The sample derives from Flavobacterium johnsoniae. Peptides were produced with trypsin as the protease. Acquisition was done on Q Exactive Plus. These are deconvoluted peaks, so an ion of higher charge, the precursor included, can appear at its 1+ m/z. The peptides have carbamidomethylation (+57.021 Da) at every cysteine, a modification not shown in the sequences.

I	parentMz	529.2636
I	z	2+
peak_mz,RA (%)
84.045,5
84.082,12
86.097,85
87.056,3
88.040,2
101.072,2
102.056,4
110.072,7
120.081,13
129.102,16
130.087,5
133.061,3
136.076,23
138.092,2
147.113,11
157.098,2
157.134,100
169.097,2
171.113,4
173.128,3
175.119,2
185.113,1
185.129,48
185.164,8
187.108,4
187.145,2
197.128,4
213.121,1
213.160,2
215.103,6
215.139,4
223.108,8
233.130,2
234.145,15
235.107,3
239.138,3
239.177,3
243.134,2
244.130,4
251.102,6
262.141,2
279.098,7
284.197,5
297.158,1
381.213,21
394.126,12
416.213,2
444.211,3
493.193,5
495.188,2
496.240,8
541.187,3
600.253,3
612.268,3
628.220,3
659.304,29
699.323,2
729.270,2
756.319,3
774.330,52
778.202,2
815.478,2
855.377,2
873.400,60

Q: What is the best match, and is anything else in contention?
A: ALVDYDFSK
Match probability: 99%

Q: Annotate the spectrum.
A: 84.082 (imm. K-NH3); 86.097 (imm. L/I); 88.040 (imm. D); 120.081 (imm. F); 129.102 (y1-H2O); 130.087 (y1-NH3); 136.076 (imm. Y); 147.113 (y1); 157.134 (a2); 185.129 (b2); 185.164 (LV-CO internal); 187.108 (VD-CO internal); 213.160 (LV internal); 215.103 (VD internal); 234.145 (y2); 235.107 (FS internal); 251.102 (DY-CO internal); 279.098 (DY internal); 284.197 (b3); 381.213 (y3); 394.126 (DYD internal); 493.193 (VDYD internal); 496.240 (y4); 659.304 (y5); 756.319 (y6-H2O); 774.330 (y6); 873.400 (y7)

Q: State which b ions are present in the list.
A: b2 and b3.